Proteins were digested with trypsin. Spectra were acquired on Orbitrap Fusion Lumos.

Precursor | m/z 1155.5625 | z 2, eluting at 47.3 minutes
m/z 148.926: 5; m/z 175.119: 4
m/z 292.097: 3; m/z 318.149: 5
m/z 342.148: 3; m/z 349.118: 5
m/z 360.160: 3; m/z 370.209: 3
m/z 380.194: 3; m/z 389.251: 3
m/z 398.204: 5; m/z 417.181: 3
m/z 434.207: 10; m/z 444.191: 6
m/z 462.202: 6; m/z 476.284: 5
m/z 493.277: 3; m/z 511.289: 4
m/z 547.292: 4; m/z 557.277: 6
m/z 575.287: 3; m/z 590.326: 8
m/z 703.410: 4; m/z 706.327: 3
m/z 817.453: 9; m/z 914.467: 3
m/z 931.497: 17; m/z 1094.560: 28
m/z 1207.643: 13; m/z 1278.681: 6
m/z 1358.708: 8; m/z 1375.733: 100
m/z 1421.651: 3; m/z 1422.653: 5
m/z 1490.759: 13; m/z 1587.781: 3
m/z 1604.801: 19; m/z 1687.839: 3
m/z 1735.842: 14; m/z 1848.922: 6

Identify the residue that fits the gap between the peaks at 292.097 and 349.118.
The spacing of 57.021 matches glycine (G), whose residue mass is 57.021.

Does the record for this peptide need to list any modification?
Yes, modified as follows: oxidation on M3.

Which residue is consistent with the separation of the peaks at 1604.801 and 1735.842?
The gap equals 131.041 and corresponds to methionine (M), which has a residue mass of 131.040.

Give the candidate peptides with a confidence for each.
GSM[Oxidation]GLLMNDPALYNNLNSTLR - high

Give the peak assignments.
1375.733 = y12 | 1094.560 = y9 | 1604.801 = y14 | 931.497 = y8 | 1735.842 = y15 | 1490.759 = y13 | 1207.643 = y10 | 434.207 = a5 | 817.453 = y7 | 590.326 = y5 | 1358.708 = y12-NH3 | 462.202 = b5 | 444.191 = b5-H2O | 1848.922 = y16 | 1278.681 = y11 | 557.277 = b6-H2O | 349.118 = b4 | 398.204 = b5-CH4SO | 318.149 = internal M[Oxidation]GL | 476.284 = y4 | 547.292 = a6 | 175.119 = y1 | 511.289 = b6-CH4SO | 703.410 = y6 | 575.287 = b6 | 914.467 = y8-NH3 | 389.251 = y3 | 1587.781 = y14-NH3 | 292.097 = b3 | 706.327 = b7